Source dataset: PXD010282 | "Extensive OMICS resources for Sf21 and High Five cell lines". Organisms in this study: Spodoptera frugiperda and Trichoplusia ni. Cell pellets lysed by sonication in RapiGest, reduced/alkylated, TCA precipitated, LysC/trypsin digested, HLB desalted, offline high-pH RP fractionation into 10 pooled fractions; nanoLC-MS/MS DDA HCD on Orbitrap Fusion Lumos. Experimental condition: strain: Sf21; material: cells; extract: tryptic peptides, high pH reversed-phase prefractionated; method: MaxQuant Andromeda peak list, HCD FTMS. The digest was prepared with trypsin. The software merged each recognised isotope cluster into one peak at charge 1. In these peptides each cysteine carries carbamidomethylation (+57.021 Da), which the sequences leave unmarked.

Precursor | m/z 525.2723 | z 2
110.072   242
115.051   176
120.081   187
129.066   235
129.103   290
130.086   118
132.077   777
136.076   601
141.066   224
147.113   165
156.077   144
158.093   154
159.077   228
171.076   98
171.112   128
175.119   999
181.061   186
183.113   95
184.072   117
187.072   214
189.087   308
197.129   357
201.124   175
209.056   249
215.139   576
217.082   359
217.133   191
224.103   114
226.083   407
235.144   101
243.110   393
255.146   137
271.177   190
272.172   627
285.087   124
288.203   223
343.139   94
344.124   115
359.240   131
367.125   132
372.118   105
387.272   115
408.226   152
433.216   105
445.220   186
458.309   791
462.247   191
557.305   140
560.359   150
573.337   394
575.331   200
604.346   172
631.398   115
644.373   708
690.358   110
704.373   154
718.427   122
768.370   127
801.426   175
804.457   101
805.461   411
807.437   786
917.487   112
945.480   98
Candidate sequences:
1) NQYADAVLR 99%
Monoisotopic mass: 1048.5302 Da
Bonds covered: 7 of 8
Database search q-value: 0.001
Neutral mass: 1048.530 Da
Fragment assignments:
136.076 imm(Y)
158.093 y_1-17
175.119 y_1
226.083 b_2-17
243.110 b_2
271.177 y_2-17
288.203 y_2
387.272 y_3
458.309 y_4
573.337 y_5
644.373 y_6
807.437 y_7
917.487 y_8-18